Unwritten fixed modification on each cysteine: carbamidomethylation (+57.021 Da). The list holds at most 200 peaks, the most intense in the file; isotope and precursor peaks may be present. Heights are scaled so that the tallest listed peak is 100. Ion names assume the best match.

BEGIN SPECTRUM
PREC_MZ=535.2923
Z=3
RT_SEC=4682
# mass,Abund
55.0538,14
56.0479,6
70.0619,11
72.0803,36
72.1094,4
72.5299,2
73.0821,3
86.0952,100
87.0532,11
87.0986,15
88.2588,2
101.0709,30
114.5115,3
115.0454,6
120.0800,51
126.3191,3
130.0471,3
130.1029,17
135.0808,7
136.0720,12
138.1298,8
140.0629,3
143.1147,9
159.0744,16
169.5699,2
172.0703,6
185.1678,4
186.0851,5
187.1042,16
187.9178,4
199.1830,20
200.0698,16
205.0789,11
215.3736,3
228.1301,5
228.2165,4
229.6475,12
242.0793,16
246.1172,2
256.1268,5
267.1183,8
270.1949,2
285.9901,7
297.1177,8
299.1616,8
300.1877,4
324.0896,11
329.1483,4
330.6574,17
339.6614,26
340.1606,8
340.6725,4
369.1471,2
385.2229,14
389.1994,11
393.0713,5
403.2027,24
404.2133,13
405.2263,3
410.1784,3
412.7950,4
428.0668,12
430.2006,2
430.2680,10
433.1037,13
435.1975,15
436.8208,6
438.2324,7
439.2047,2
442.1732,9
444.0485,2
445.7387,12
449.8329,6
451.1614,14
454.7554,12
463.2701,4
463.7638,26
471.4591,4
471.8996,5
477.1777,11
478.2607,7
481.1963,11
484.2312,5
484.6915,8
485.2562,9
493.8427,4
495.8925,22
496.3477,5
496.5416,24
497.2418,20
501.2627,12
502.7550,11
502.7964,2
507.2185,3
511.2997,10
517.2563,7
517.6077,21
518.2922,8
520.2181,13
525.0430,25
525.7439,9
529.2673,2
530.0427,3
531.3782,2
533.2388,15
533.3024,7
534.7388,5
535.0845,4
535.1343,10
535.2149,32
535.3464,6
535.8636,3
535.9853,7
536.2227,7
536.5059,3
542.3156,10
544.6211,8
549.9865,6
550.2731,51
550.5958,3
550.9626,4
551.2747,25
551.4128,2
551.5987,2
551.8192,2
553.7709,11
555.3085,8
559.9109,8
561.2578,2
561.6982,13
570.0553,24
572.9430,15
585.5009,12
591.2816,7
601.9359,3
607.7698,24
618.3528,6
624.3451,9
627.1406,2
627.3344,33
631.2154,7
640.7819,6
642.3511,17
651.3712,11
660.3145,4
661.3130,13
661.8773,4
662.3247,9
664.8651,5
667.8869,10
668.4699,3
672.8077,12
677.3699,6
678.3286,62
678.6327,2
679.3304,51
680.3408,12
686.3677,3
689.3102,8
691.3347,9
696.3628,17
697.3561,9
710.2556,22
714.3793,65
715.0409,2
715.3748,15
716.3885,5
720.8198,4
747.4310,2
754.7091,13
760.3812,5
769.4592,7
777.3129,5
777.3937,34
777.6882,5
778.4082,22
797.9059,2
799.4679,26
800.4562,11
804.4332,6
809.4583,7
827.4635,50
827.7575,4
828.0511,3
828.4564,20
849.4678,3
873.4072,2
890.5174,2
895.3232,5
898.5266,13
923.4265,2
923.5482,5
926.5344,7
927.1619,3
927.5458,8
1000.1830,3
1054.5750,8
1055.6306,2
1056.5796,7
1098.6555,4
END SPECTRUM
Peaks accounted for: y3 at 403.2027; y4 at 550.2731; y5 at 678.3286; y5++ at 339.6614; y6 at 777.3937; y6++ at 389.1994; y7++ at 445.7387; y9++ at 553.7709; b2 at 270.1949; b3 at 385.2229; b5 at 627.3344; b6 at 714.3793; b7 at 827.4635; b8 at 926.5344; b8++ at 463.7638; b9 at 1054.5750; y4-NH3 at 533.2388; y5-NH3 at 661.3130; y6-NH3 at 760.3812; b6-H2O at 696.3628; b6-NH3 at 697.3561; b7-H2O at 809.4583; b7-H2O++ at 405.2263; b8-H2O++ at 454.7554; a7 at 799.4679; a8 at 898.5266; int SLV at 300.1877; imm(V) at 72.0803; imm(L/I) at 86.0952; imm(Q) at 101.0709; imm(F) at 120.0800; imm(V) M+1 at 73.0821; imm(L/I) M+1 at 87.0986; y5++ M+1 at 340.1606; y4 M+1 at 551.2747; y5 M+1 at 679.3304
Putative peptide: RLDLESLVQFNNR 0.99
Modifications: none | Calculated mass: 1602.8478 Da | Intensity explained: 40% | Protein: Nucleoporin autopeptidase (L484_011825, W9SV07) | Protein positions: 905-917 | Measured neutral mass: 1602.855 Da

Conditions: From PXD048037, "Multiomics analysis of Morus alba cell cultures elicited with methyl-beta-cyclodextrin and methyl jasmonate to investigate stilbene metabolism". Sample source (organism): Morus alba. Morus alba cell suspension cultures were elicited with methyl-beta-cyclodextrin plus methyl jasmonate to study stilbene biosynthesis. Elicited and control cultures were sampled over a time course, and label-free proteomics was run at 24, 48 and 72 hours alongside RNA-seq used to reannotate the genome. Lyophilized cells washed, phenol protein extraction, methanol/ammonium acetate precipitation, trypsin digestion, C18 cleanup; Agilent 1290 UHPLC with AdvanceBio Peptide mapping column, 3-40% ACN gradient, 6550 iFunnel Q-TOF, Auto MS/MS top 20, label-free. Conditions of this sample: material: suspension culture cells; extract: total protein, phenol extraction, tryptic digest. Proteolysis was carried out with trypsin. MS instrument: 6550 iFunnel Q-TOF LC/MS | fragmentation: CID.